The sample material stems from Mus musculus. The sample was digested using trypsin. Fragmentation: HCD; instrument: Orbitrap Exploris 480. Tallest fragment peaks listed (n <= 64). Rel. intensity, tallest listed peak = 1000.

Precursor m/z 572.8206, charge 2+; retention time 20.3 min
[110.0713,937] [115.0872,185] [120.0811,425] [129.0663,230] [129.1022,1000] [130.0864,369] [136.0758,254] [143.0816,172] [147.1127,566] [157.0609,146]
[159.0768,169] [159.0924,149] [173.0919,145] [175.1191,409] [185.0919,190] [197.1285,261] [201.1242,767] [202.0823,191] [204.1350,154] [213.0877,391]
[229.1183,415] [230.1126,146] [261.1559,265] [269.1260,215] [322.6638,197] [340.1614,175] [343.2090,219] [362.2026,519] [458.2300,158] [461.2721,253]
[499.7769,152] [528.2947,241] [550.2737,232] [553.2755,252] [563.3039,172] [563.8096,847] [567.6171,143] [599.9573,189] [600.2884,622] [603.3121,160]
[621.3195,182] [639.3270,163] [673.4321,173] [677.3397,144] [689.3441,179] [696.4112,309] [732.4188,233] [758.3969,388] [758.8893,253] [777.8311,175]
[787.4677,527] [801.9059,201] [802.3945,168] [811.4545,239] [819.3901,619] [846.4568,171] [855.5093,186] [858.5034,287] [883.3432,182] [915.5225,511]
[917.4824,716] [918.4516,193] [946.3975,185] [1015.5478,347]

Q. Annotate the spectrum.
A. 129.1022 y1-H2O, 563.8096 p-H2O++, 147.1127 y1, 787.4677 y8, 362.2026 y4, 915.5225 y10, 130.0864 y1-NH3, 858.5034 y9, 261.1559 y3, 461.2721 y5, 553.2755 b7-H2O, 528.2947 y12-H2O++, 129.0663 b2, 269.1260 b4-H2O, 340.1614 b5-H2O, 673.4321 y7, 204.1350 y2, 499.7769 y11-H2O++, 230.1126 b3

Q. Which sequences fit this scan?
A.
#1 AGTGANVIVTGGK [very strong]

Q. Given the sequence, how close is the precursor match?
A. Theoretical m/z = 572.8197, thus error = +1.6 ppm.

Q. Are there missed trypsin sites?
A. Missed sites: 0.